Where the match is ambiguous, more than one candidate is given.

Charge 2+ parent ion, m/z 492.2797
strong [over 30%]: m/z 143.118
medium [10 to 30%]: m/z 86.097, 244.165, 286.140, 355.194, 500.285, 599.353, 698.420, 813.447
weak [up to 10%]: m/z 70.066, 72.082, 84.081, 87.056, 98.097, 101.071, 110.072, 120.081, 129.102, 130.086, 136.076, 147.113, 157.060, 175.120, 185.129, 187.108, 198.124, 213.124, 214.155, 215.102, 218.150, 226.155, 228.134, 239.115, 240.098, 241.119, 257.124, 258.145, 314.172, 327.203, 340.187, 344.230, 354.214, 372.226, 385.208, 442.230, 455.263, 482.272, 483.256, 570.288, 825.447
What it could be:
1) (cam)-LDVVQQPK 85%
PTMs: carbamidomethylation on the N-terminus; Formula: C43H74N12O14; Calculated mass: 982.5447 Da; Error: +0.1 ppm; Precursor neutral mass: 982.545 Da; Order taken from the database: none
Peak identities: 143.118 a1, 286.140 b2, 599.353 y5, 698.420 y6, 813.447 y7, 244.165 y2, 355.194 y3-17, 86.097 L/I immonium, 500.285 y4, 258.145 a2, 257.124 internal QQ, 72.082 V immonium, 228.134 internal VQ, 483.256 y4-17, 129.102 y1-18, 354.214 y3-18, 385.208 b3, 84.081 K-17 immonium, 372.226 y3, 327.203 internal VVQ, 70.066 P immonium, 187.108 internal DV-28, 482.272 y4-18, 147.113 y1, 215.102 internal DV, 130.086 y1-17, 314.172 internal DVV, 226.155 y2-18, 442.230 internal DVVQ, 455.263 internal VVQQ, 101.071 Q immonium

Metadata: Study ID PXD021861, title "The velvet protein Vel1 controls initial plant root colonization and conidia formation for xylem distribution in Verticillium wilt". The sample was prepared from Verticillium dahliae JR2. Sample details: strain: JR2; material: mycelium; medium: potato dextrose medium; time: 72 h growth; extract: GFP-Trap affinity pull-down. Protease used: trypsin. The spectra were recorded on Q Exactive HF. Processing: isotope clusters collapsed and converted to charge 1; other peaks left as measured.